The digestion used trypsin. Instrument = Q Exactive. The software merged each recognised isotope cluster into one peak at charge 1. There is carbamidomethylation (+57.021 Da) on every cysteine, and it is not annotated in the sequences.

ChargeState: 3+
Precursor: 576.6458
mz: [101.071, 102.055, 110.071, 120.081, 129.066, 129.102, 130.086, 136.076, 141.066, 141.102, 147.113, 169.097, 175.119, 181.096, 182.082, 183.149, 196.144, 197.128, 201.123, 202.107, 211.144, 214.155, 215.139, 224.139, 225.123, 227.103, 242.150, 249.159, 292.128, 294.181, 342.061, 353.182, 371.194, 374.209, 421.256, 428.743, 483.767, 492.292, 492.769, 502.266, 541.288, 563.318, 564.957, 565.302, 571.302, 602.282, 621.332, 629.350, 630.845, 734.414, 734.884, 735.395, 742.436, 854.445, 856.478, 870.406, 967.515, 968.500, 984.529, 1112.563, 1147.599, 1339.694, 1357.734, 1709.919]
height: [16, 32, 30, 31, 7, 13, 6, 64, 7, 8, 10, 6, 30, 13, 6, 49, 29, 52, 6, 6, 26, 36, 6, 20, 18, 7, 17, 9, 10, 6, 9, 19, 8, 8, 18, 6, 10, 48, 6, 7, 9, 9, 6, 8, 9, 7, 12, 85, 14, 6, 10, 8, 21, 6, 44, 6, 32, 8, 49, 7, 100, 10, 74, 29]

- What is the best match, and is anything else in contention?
  QLEPLYQNLHAFVR
Est. probability: 99%

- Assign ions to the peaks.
  101.071 is a1 | 102.055 is imm(E) | 110.071 is imm(H) | 120.081 is imm(F) | 136.076 is imm(Y) | 175.119 is y1 | 183.149 is PL-CO internal | 211.144 is PL internal | 214.155 is a2 | 224.139 is b2-H2O | 225.123 is b2-NH3 | 227.103 is EP internal | 242.150 is b2 | 292.128 is YQ internal | 353.182 is b3-H2O | 371.194 is b3 | 374.209 is PLY internal | 421.256 is y3 | 428.743 is y7²⁺ | 492.292 is y4 | 492.769 is y8²⁺ | 502.266 is PLYQ internal | 563.318 is b5-H2O | 629.350 is y5 | 630.845 is y10²⁺ | 734.884 is y12-H2O²⁺ | 742.436 is y6 | 854.445 is b7-H2O | 856.478 is y7 | 967.515 is y8-NH3 | 984.529 is y8 | 1147.599 is y9 | 1357.734 is y11

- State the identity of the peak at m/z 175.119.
  The ion at m/z 175.119 is y1, corresponding to the last residue (R), charge 1+.

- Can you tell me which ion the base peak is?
  The ion at m/z 1147.599 is y9, corresponding to the last 9 residues (YQNLHAFVR), charge 1+.